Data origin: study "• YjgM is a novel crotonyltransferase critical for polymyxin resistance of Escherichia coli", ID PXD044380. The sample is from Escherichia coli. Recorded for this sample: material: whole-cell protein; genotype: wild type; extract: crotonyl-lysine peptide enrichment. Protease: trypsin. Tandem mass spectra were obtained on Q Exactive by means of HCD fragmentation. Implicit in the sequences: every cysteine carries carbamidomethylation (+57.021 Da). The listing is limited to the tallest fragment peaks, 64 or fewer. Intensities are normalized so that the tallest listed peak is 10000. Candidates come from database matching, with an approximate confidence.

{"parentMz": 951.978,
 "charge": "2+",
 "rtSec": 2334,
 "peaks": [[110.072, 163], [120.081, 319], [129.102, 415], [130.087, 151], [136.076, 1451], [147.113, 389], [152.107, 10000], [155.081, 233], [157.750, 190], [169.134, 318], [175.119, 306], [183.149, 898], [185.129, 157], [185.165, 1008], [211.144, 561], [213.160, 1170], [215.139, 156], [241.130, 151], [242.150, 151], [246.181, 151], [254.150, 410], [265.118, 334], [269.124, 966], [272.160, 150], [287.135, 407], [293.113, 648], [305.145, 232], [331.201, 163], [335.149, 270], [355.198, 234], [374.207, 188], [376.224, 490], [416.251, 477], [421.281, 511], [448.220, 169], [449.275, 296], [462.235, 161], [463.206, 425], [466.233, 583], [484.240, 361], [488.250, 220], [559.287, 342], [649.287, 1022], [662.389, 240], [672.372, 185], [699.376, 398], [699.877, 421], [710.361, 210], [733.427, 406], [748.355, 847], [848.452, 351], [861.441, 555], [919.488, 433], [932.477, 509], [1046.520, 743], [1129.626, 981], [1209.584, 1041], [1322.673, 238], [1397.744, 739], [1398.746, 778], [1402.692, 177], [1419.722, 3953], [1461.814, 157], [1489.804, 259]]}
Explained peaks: y1 +R = 175.119; y2 +C = 335.149; y3 +Q = 463.206; y4 +W = 649.287; y5 +V = 748.355; y6 +I = 861.441; y7 +A = 932.477; y8 +N = 1046.520; y9 +Y = 1209.584; y10 +I = 1322.673; y11 +P = 1419.722; y11++ = 710.361; b4 = 484.240; y11-NH3 = 1402.692; b4-H2O = 466.233; TGK(+68.03) internal = 355.198; PIY internal = 374.207; IYNA internal = 462.235; PIYN internal = 488.250; PIYNA internal = 559.287; PIYNAI internal = 672.372; immonium Y = 136.076
Ranked matches:
#1 ETGK(+68.03)PIYNAIVWQCR - 0.99
Modifications: crotonylation on K4; Formula: C86H131N23O24S; Share of listed intensity explained: 34%; Bonds covered: 11 of 14; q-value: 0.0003; Protein match: Glycerol kinase (glpK, P0A6F4); Neutral mass: 1901.941 Da; Residues the ladder does not order: E1-K4